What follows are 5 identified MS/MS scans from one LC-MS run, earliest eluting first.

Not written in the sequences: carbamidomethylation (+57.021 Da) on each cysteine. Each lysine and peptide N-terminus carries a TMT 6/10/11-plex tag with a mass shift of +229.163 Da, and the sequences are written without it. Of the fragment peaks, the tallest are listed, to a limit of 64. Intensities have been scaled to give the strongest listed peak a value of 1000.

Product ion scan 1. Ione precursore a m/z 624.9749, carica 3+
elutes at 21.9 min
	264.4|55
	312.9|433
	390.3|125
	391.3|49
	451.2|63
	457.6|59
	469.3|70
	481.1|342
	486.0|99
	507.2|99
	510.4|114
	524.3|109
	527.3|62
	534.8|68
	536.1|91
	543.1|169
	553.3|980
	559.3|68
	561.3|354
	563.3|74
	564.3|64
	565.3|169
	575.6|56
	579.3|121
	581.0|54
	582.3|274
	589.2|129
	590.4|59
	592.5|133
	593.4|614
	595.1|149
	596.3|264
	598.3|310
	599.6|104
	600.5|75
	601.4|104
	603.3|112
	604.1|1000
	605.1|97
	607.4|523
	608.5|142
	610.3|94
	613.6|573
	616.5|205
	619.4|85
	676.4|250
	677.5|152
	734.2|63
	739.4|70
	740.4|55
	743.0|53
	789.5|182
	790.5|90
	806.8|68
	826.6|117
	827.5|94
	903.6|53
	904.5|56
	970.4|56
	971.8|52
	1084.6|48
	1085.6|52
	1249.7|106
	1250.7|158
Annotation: 390.3 is y3; 527.3 is y4; 264.4 is y4^2; 312.9 is y5^2; 739.4 is y6; 826.6 is y7; 457.6 is y8^2; 970.4 is y9; 486.0 is y9^2; 1084.6 is y10; 543.1 is y10^2; 599.6 is y11^2; 563.3 is b3; 676.4 is b4; 789.5 is b5; 903.6 is b6; 481.1 is b7^2; 524.3 is b8^2; 1249.7 is b10; 607.4 is y5-17; 616.5 is b10-18^2; 608.5 is y5-17 M+1; 790.5 is b5 M+1
Plausible peptides:
* M(+15.99)EGLLNGSSDPHQSR (99%)
Precursor error: +1.6 ppm | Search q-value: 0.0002 | From protein: Zinc finger protein 609 (ZNF609, O15014) | Organism: Homo sapiens

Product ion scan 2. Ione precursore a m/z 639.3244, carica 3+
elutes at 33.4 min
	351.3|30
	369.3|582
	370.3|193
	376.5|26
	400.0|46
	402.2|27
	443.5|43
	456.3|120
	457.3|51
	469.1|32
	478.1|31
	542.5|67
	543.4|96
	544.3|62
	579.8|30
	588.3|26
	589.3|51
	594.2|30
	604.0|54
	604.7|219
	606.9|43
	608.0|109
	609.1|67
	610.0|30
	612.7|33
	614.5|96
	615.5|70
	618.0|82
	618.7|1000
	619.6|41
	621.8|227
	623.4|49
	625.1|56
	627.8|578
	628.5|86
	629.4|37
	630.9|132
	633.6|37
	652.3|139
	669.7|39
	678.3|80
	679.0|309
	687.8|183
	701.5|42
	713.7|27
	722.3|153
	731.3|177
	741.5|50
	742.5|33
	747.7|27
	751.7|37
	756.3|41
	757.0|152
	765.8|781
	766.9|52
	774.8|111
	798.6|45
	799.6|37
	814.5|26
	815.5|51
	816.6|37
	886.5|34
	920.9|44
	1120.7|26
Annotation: 369.3 is y3; 456.3 is y4; 543.4 is y5; 614.5 is y6; 701.5 is y7; 815.5 is y8; 402.2 is b2; 628.5 is b4; 741.5 is b5; 798.6 is b6; 652.3 is b11^2; 687.8 is b12^2; 731.3 is b13^2; 774.8 is b14^2; 678.3 is b12-18^2; 370.3 is y3 M+1; 457.3 is y4 M+1; 629.4 is b4 M+1
Plausible peptides:
* ATPELGSSENSASSPPR (90%)
Precursor error: +1.5 ppm | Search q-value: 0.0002 | From protein: Fanconi anemia group J protein (BRIP1, Q9BX63) | Organism: Homo sapiens

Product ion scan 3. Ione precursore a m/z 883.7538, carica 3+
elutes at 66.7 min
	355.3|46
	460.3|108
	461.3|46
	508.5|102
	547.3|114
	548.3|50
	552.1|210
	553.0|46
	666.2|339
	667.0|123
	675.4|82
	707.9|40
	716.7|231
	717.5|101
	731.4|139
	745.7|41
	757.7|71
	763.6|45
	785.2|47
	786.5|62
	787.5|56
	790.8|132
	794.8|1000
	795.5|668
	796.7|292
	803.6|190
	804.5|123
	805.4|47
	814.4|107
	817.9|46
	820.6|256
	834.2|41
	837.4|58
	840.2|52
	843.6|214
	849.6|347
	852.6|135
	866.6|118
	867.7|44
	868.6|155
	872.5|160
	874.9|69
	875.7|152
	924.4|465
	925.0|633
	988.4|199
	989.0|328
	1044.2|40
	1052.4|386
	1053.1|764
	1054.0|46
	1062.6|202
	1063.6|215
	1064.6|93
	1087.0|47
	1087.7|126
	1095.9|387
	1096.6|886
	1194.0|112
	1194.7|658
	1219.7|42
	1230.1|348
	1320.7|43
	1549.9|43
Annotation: 460.3 is y5; 547.3 is y6; 675.4 is y7; 803.6 is y8; 1062.6 is y10; 757.7 is b5; 508.5 is b7^2; 552.1 is b8^2; 666.2 is b10^2; 794.8 is b13^2; 874.9 is b14^2; 924.4 is b15^2; 988.4 is b16^2; 1052.4 is b17^2; 1095.9 is b18^2; 1194.0 is b20^2; 868.6 is b6-18; 461.3 is y5 M+1; 548.3 is y6 M+1; 804.5 is y8 M+1
Plausible peptides:
* QGADREESPMTGVCVQQSPVASS (99%)
Precursor error: +0.8 ppm | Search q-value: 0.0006 | From protein: Dual specificity tyrosine-phosphorylation-regulated kinase 1A (DYRK1A, Q13627) | Organism: Homo sapiens

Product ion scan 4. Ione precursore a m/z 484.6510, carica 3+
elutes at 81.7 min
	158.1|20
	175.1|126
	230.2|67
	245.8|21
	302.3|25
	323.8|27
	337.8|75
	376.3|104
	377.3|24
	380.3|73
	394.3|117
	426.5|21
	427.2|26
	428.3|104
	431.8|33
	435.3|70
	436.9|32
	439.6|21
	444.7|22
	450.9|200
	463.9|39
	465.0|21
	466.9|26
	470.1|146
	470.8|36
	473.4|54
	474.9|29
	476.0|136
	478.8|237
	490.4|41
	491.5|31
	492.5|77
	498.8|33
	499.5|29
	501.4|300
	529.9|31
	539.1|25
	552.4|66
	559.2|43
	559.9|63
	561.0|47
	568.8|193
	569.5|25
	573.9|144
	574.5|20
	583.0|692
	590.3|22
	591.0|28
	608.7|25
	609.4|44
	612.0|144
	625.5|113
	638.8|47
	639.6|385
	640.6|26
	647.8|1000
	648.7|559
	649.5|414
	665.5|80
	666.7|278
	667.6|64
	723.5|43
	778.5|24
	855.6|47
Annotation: 175.1 is y1; 552.4 is y4; 665.5 is y5; 778.5 is y6; 568.8 is y7^2; 394.3 is b3^2; 450.9 is b4^2; 501.4 is b5^2; 583.0 is b6^2; 639.6 is b7^2; 573.9 is b6-18^2; 478.8 is precursor-18^3
Plausible peptides:
* SKIITYIR (99%)
Precursor error: +2.4 ppm | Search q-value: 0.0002 | From protein: Lysine--tRNA ligase (KARS1, Q15046) | Organism: Homo sapiens

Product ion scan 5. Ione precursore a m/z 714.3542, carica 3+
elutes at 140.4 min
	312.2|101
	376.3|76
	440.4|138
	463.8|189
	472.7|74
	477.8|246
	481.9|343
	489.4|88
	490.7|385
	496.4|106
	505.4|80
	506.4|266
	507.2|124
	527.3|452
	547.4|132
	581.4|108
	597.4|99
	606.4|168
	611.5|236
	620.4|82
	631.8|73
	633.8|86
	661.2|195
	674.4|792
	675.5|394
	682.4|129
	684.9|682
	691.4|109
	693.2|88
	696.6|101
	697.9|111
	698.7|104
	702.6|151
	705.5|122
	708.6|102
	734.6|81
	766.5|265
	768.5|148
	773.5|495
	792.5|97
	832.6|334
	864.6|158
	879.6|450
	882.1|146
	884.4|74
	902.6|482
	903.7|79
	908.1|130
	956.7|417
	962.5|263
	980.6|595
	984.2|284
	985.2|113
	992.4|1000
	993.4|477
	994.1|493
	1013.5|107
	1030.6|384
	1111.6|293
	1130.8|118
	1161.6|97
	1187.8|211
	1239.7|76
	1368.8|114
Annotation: 312.2 is y2; 440.4 is y3; 527.3 is y4; 674.4 is y5; 773.5 is y6; 902.6 is y7; 1030.6 is y8; 1161.6 is y9; 581.4 is y9^2; 631.8 is y10^2; 768.5 is y12^2; 505.4 is b2; 606.4 is b3; 766.5 is b4; 879.6 is b5; 980.6 is b6; 1111.6 is b7; 1239.7 is b8; 620.4 is b8^2; 1368.8 is b9; 684.9 is b9^2; 734.6 is b10^2; 984.2 is b14^2; 1013.5 is y8-17; 962.5 is b6-18; 547.4 is b7-18^2; 611.5 is b8-18^2; 708.6 is precursor-18^3; 675.5 is y5 M+1; 903.7 is y7 M+1
Plausible peptides:
* FQTCLTMQEVFSQHR (99%)
Precursor error: +0.5 ppm | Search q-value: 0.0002 | From protein: Paladin (PALD1, Q9ULE6) | Organism: Homo sapiens

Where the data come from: Sample source (organism): Homo sapiens. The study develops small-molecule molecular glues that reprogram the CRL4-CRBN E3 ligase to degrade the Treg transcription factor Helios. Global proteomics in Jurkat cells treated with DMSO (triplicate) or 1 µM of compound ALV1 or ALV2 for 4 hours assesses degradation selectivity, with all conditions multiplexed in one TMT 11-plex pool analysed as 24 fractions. Sample details: run type: fraction series; strain: Jurkat; material: cells; health: T-cell acute lymphoblastic leukemia cell line; time: 4 hours; tmt channels: vehicle (DMSO) x3, ALV1 1 µM, ALV2 1 µM; fraction: 20. The digestion used trypsin. The spectra come from Orbitrap Fusion Lumos, and fragmentation was by CID. Expect fragment mass errors of up to 0.5 m/z.